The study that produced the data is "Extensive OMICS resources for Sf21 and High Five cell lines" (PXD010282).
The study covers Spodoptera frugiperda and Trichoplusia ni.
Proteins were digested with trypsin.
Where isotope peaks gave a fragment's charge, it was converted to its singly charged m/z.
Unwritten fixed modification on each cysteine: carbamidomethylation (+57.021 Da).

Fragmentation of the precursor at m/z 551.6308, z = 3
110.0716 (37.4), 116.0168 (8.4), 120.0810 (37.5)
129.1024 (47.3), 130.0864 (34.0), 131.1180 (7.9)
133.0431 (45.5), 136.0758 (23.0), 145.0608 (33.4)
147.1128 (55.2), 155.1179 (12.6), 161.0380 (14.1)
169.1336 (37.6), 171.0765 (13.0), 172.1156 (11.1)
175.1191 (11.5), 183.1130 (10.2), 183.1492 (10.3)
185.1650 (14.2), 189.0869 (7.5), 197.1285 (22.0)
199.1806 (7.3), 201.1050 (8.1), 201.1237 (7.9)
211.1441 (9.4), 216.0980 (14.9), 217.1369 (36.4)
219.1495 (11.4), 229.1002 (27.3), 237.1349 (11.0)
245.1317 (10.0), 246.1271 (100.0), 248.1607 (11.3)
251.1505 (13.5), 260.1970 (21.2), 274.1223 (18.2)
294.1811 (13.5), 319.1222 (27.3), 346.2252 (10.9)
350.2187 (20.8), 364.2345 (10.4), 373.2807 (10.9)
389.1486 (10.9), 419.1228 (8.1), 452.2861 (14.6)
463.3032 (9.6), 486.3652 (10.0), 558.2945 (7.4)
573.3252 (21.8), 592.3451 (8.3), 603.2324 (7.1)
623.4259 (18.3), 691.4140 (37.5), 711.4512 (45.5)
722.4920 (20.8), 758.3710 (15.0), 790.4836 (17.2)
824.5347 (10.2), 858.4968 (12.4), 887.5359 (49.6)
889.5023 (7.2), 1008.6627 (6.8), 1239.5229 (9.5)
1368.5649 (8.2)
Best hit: CLDTNNNVVHLIIK
Posterior probability: 99%
Formula: C71H121N21O22S; Cleavages seen: 8 of 13; Neutral mass: 1651.871 Da
What each peak is: y1 = 147.1128; y2 = 260.1970; y3 = 373.2807; y4 = 486.3652; y5 = 623.4259; y6 = 722.4920; b2 = 274.1223; b3 = 389.1486; y1-H2O = 129.1024; y1-NH3 = 130.0864; a1 = 133.0431; a2 = 246.1271; internal VHL = 350.2187; internal HLI = 364.2345; internal VHLI = 463.3032; imm H = 110.0716